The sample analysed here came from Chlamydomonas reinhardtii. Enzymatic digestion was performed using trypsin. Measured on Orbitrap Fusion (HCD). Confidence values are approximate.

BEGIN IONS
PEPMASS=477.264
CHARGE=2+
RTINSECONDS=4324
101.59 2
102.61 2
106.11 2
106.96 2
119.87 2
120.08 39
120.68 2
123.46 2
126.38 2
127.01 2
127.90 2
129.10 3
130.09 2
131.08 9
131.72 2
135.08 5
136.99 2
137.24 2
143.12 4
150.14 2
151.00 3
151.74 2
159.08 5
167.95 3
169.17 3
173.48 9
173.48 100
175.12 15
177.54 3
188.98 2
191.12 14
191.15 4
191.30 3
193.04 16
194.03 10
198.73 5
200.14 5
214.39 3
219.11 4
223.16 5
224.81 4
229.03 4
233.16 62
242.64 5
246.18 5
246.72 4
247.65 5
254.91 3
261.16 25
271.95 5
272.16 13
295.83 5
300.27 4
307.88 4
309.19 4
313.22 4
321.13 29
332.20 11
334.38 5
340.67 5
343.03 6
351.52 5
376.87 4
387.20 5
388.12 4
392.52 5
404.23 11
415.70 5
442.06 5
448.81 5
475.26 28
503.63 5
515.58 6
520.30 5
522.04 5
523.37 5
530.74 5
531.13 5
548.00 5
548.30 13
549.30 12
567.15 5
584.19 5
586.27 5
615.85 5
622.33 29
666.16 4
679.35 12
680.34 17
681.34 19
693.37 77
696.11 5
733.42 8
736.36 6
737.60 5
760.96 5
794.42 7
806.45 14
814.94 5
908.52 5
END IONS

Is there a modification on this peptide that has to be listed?
No, none.

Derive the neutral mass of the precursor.
952.513 Da, i.e. (m/z − 1.00728) × 2.

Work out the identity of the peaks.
[(120.08, "immonium F"), (175.12, "y1"), (233.16, "a2"), (261.16, "b2"), (332.20, "b3"), (387.20, "y4-NH3"), (404.23, "y4"), (475.26, "y5"), (622.33, "y6"), (693.37, "y7"), (806.45, "y8")]

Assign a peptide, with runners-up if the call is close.
  FLAFAGTAR (confidence 0.99)